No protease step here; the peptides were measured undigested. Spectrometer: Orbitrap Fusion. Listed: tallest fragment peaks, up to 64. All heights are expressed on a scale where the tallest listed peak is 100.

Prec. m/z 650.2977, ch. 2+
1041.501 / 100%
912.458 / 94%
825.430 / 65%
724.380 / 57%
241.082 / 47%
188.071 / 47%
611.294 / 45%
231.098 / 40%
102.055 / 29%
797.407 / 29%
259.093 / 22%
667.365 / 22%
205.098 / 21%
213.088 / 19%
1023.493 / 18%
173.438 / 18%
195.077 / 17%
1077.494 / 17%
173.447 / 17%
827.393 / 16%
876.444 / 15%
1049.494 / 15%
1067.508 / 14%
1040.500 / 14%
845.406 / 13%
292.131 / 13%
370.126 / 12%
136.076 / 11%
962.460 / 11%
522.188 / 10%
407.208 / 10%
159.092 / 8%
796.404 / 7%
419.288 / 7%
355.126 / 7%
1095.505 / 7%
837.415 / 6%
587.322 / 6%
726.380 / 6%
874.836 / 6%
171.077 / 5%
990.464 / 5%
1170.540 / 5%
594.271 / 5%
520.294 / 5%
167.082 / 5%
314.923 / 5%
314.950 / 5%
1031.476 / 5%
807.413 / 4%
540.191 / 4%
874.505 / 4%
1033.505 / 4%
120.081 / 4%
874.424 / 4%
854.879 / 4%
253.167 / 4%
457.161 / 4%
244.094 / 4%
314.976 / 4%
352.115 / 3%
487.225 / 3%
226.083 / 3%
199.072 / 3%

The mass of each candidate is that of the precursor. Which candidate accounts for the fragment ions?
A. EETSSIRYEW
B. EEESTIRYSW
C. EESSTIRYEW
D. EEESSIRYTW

B, sequence EEESTIRYSW.

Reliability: firm
Peak assignments:
m/z 102.055: a1
m/z 136.076: immonium Y
m/z 159.092: immonium W
m/z 205.098: y1
m/z 231.098: a2
m/z 241.082: b2-H2O
m/z 259.093: b2
m/z 292.131: y2
m/z 370.126: b3-H2O
m/z 407.208: internal RYS
m/z 457.161: b4-H2O
m/z 594.271: y4-NH3
m/z 611.294: y4
m/z 724.380: y5
m/z 807.413: y6-H2O
m/z 825.430: y6
m/z 827.393: b7-H2O
m/z 845.406: b7
m/z 912.458: y7
m/z 990.464: b8-H2O
m/z 1023.493: y8-H2O
m/z 1041.501: y8
m/z 1067.508: a9
m/z 1077.494: b9-H2O
m/z 1095.505: b9
m/z 1170.540: y9